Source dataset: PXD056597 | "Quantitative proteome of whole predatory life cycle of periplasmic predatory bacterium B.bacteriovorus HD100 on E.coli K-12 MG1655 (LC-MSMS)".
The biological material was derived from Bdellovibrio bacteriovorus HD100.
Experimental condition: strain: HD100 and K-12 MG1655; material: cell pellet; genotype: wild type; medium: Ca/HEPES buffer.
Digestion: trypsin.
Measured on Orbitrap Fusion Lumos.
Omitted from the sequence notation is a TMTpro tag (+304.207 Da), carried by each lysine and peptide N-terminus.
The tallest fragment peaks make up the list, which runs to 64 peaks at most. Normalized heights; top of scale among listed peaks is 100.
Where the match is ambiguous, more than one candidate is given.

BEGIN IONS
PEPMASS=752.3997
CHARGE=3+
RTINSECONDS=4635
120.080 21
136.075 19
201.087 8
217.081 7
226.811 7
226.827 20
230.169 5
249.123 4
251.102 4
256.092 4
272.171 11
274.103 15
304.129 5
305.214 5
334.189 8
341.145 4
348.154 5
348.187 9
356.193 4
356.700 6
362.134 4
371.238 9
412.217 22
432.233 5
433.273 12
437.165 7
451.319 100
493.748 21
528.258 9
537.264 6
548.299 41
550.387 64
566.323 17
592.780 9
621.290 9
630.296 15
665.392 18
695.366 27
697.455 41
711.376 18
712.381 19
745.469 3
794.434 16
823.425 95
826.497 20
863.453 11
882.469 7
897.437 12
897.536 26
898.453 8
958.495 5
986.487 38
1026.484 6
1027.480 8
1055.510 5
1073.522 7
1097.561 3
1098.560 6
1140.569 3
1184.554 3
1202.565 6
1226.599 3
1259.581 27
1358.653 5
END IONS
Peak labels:
451.319 → y1 +K
550.387 → y2 +V
697.455 → y3 +F
826.497 → y4 +E
897.536 → y5 +A
433.273 → b1 +Q
548.299 → b2 +D
695.366 → b3 +F
823.425 → b4 +Q
986.487 → b5 +Y
1073.522 → b6 +S
1202.565 → b7 +E
1259.581 → b8 +G
1358.653 → b9 +V
1055.510 → b6-H2O
1184.554 → b7-H2O
958.495 → a5
201.087 → internal AE
217.081 → internal SE
251.102 → internal YS
256.092 → internal SEG-H2O
274.103 → internal SEG
348.154 → internal AEF
437.165 → internal YSEG
120.080 → imm(F)
136.075 → imm(Y)
305.214 → cleaved tag
Rank 1: QDFQYSEGVAEFVK
Reliability: almost certain
Modified residues: only the fixed ones
Calculated mass: 2254.1767 Da
Precursor error: +0.3 ppm
Share of listed intensity explained: 64%
Cleavages seen: 13 of 13
Protein match: DNA gyrase subunit B (gyrB, Q6MRR8)
Location: 218-231
Organism: Bdellovibrio bacteriovorus
Measured neutral mass: 2254.177 Da
Residues whose order the peaks leave open: none